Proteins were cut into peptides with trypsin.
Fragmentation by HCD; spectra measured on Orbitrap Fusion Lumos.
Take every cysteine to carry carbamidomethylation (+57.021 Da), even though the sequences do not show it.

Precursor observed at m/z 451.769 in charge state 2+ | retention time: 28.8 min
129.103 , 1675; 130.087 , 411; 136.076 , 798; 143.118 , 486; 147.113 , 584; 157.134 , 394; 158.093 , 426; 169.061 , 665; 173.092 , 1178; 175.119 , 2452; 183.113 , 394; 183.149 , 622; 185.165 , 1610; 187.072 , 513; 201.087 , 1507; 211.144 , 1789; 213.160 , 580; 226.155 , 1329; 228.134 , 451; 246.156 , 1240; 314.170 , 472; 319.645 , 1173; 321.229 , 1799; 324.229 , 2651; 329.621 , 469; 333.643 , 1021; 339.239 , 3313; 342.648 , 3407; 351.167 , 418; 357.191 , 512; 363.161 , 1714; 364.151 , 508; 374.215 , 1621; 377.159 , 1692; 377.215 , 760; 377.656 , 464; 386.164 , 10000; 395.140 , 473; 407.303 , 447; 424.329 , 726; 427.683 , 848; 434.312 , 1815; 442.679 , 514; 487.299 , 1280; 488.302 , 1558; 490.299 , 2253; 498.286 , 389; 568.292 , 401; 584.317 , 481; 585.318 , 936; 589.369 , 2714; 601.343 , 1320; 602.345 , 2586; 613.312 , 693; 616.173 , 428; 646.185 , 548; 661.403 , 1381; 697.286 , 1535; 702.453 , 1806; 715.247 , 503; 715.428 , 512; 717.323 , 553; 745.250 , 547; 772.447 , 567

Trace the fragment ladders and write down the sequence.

Taking the precursor at m/z 451.769 with its charge of 2+, we get a neutral mass of 901.523 Da.

y ions, from the C-terminus, starting at water plus a proton (19.018):
y1 175.119: +156.101 = R
y3 377.215: +202.096 = a gap that fits A + M, or T + T (order open)
y4 490.299: +113.084 = L/I
y5 589.369: +99.070 = V
y6 702.453: +113.084 = L/I
Interval from the last y ion to the full peptide (MH+): 200.08 = a gap that fits A + E (order open)

Beginning at a proton (1.007), read the b ions from the N-terminus:
b2 201.087: +200.080 = a gap that fits A + E (order open)
b3 314.170: +113.083 = L/I

Combined: [200.080]LVL[202.096]R. These steps give only the mass of each gap. Any L could be I.

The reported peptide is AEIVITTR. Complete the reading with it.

200.080 = AE (calculated 200.080)
202.096 = TT (calculated 202.095)
Its calculated mass is 901.523 Da, and the precursor gives 901.523.

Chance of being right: 0.98
Ion assignments: 158.09 is y1-17, 173.09 is a2, 175.12 is y1, 201.09 is b2, 314.17 is b3, 377.22 is y3, 490.30 is y4, 589.37 is y5, 702.45 is y6